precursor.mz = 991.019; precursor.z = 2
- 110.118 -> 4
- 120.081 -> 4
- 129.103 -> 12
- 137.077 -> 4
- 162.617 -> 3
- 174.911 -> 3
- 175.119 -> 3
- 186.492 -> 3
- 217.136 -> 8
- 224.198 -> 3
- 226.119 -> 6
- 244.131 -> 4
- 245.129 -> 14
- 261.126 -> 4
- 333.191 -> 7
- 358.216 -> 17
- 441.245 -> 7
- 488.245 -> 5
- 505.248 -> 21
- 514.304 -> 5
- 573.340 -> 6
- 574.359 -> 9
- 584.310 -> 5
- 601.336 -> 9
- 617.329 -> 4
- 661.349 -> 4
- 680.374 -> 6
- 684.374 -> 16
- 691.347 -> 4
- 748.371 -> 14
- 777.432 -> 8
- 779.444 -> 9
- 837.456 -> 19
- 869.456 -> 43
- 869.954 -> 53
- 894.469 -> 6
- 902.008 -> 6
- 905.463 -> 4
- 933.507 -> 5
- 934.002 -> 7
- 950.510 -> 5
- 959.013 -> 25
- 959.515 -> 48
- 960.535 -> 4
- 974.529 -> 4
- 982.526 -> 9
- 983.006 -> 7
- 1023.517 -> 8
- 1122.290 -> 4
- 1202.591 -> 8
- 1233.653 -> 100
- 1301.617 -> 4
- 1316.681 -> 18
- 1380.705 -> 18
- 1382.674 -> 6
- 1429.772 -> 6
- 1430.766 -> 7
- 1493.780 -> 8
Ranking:
  DKPFLM(ox)PIEDVFSITGR: high
Mods: oxidation on M6
Elemental formula: C90H141N21O27S
Monoisotopic mass: 1980.0026 Da
Source protein: Elongation factor Tu (tuf, A0A1M6M036)
Identified fragments: 120.08 -> immonium F; 175.12 -> y1; 217.14 -> int PF-CO; 226.12 -> b2-H2O; 244.13 -> b2; 245.13 -> int PF; 261.13 -> int LM(ox); 333.19 -> y3; 358.22 -> int PFL; 488.25 -> b4; 505.25 -> int PFLM(ox); 573.34 -> a5; 584.31 -> b5-NH3; 601.34 -> b5; 617.33 -> y11++; 680.37 -> y6; 684.37 -> b6-CH4SO; 748.37 -> b6; 779.44 -> y7; 837.46 -> y15-CH4SO++; 869.46 -> y15++; 869.95 -> y15++ 13C; 894.47 -> y8; 933.51 -> y16++; 934.00 -> y16++ 13C; 959.01 -> precursor-CH4SO++; 959.52 -> precursor-CH4SO++ 13C; 1023.52 -> y9; 1202.59 -> b10; 1233.65 -> y11; 1380.71 -> y12; 1429.77 -> y13-CH4SO; 1430.77 -> y13-CH4SO 13C; 1493.78 -> y13

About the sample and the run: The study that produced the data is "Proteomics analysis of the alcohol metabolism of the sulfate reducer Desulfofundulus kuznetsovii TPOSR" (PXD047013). Taxon: Desulfofundulus sp. TPOSR. Sample details: strain: TPOSR (DSM 110707); genome: GCF_011393055.1; material: cells; treatment: lactate (20 mM) as electron donor; time: mid-exponential phase. The digesting enzyme was trypsin. Spectra were acquired by HCD fragmentation; the instrument was Orbitrap Exploris 480.